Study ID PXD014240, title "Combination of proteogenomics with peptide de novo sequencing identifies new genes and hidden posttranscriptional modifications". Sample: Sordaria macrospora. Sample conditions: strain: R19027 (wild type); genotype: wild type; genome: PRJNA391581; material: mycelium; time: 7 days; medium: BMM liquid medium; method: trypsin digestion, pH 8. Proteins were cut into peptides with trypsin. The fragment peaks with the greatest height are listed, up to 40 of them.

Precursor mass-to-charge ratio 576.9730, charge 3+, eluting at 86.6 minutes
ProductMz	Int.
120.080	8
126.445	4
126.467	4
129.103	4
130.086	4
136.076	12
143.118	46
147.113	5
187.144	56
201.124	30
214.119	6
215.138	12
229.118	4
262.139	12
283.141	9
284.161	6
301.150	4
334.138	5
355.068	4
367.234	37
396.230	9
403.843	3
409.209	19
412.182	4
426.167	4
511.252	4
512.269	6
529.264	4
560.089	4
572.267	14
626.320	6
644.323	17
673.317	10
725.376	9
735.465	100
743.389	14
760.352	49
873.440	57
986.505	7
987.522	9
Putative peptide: TIESVNVIISTYFDK
Assignment confidence: very high
Alternatives: none close
Formula: C79H125N17O26; Theoretical neutral mass: 1727.8982 Da; Error: -0.6 ppm; Bonds covered: 10 of 14; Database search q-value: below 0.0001; Protein's organism: Sordaria macrospora; Measured neutral mass: 1727.897 Da; Order taken from the database: T1-I2, E3-N6
Fragment annotation: y7 873.44 | a2 187.14 | y6 760.35 | int(IS) 201.12 | y3 409.21 | b6 644.32 | b7 743.39 | y4 572.27 | imm Y 136.08 | y2 262.14 | b2 215.14 | y5 673.32 | b7-18 725.38 | int(SVN-18) 283.14 | imm F 120.08 | y8 986.51 | b6-18 626.32 | int(VN) 214.12 | b5-18 512.27 | y1 147.11 | int(YFD) 426.17 | int(SVN) 301.15 | y1-17 130.09 | y1-18 129.10